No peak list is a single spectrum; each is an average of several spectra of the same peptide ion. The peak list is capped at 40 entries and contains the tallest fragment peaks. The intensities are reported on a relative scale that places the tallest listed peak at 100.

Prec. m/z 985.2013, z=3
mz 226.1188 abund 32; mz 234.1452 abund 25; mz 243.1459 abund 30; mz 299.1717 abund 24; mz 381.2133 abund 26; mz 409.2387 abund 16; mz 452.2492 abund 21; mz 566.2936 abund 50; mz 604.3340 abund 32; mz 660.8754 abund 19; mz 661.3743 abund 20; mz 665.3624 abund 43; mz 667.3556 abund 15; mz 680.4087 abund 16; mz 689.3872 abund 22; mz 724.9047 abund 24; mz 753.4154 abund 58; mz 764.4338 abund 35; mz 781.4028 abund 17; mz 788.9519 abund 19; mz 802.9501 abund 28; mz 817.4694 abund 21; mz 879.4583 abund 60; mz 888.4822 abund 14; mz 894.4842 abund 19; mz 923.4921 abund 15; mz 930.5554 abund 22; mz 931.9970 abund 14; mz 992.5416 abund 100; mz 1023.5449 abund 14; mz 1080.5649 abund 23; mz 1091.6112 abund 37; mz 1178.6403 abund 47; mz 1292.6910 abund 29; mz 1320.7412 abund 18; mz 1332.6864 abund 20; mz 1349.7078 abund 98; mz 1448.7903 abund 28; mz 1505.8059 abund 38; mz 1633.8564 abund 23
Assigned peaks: 234.1452: y2; 243.1459: internal NK; 299.1717: b3; 381.2133: y3; 409.2387: b8^2; 452.2492: y4; 566.2936: y5; 604.3340: b11^2; 660.8754: b12^2; 661.3743: b12^2 13C; 665.3624: y6; 667.3556: internal PGVHIY; 680.4087: b7; 689.3872: b13^2; 724.9047: b14^2; 753.4154: b15^2; 764.4338: y7; 802.9501: b16^2; 817.4694: b8; 879.4583: y8; 888.4822: b18^2; 923.4921: b19-NH3^2; 930.5554: b9; 931.9970: b19^2; 992.5416: y9; 1091.6112: y10; 1178.6403: y11; 1292.6910: y12; 1320.7412: b12; 1332.6864: y13-NH3; 1349.7078: y13; 1448.7903: b14; 1633.8564: y17
Top hit: LANKPGVHIYNLGAGVGNSVLDVVNAFSK
Reliability: firm
PTMs: none | Calculated mass: 2952.5821 Da | Protein: UDP-glucose 4-epimerase (galE, P09147) | Protein positions: 250-278 | Protein's organism: Escherichia coli

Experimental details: In terms of species, the sample is from Escherichia coli. Frag. method: HCD.